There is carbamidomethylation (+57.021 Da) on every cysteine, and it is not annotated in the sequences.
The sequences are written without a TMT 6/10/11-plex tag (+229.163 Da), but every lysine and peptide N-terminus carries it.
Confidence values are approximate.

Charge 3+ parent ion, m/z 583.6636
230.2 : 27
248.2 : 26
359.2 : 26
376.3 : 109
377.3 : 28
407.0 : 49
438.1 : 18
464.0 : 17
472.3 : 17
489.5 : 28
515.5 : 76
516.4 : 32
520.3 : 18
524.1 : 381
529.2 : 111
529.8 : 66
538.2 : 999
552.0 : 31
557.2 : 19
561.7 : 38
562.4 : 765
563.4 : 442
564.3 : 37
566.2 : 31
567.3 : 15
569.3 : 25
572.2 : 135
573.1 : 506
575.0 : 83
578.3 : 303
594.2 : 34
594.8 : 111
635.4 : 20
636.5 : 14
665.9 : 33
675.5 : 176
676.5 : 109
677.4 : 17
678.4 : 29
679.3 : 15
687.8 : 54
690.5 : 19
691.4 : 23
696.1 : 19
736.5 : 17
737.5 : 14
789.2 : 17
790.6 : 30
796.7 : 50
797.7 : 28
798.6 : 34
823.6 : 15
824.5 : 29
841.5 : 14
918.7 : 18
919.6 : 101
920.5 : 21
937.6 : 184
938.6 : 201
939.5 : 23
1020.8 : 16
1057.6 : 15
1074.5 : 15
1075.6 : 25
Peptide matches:
  EIYTSNHIWK (prob. 0.99)
Modified residues: only the fixed ones; Chemical formula: C76[13C]8H127N17[15N]2O21; Mass error: +1.5 ppm; Share of listed intensity explained: 43%; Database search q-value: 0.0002; Organism: Homo sapiens; Precursor neutral mass: 1747.969 Da; Order taken from the database: I2-Y3, T4-N6
Labelled peaks: 359.2 b1, 376.3 y1, 377.3 y1 iso1, 407.0 y4++, 529.2 b7-H2O++ or b7-NH3++, 538.2 b7++, 562.4 y2, 635.4 b3, 675.5 y3, 678.4 b9-H2O++, 919.6 b6-H2O, 937.6 b6

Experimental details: Organism(s): Homo sapiens. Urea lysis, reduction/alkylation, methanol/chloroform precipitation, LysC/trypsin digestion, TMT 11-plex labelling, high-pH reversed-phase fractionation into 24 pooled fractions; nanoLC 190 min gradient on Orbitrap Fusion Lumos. Cleaved with trypsin. Instrument: Orbitrap Fusion Lumos, CID. Expect fragment mass errors of up to 0.5 m/z.